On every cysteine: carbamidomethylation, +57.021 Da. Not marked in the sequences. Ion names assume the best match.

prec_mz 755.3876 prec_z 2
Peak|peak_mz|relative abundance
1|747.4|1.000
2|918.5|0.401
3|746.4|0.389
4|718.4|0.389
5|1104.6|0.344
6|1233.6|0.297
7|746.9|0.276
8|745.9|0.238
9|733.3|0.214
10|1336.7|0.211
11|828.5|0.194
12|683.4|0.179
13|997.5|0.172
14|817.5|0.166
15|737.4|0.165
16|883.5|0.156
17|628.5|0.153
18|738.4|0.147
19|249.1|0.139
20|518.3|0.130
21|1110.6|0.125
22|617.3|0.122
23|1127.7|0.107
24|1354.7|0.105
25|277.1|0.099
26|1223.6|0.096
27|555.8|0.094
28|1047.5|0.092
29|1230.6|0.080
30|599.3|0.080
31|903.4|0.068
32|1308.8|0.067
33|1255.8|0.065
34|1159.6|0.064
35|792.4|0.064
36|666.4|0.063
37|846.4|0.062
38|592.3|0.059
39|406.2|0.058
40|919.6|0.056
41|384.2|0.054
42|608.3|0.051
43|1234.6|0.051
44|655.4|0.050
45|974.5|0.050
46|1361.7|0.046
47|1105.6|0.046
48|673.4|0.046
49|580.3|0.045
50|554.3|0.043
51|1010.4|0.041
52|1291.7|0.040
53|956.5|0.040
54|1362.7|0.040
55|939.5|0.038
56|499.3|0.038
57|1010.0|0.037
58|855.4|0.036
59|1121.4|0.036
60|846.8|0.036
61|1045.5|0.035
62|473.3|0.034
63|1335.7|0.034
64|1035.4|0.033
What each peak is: {"918.5": "y8", "746.4": "precursor-H2O++", "718.4": "y6", "1104.6": "y10", "1233.6": "y11", "817.5": "y7", "249.1": "a2", "518.3": "y4", "617.3": "y5", "277.1": "b2", "1047.5": "y9", "599.3": "y5-H2O", "792.4": "b7", "592.3": "b5", "406.2": "b3", "919.6": "y8 isotope", "608.3": "y11-H2O++", "1234.6": "y11 isotope", "974.5": "b9-H2O", "1105.6": "y10 isotope", "1121.4": "b10", "1335.7": "a12"}
Best hit: YLEGETVTVEELK
P(correct): 99%
Competing matches: none close
Share of listed intensity explained: 39%
Backbone bonds with an ion: 9 of 12
Source protein: Elongation factor G (fusA, A0A1E7YXP9)
Observed mass: 1508.761 Da

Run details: The biological material was derived from Acidithiobacillus caldus. Experimental condition: material: planktonic cells. Enzymatic digestion was performed using trypsin. Which instrument? LTQ Orbitrap Elite. Fragment m/z values are accurate only to about 0.5.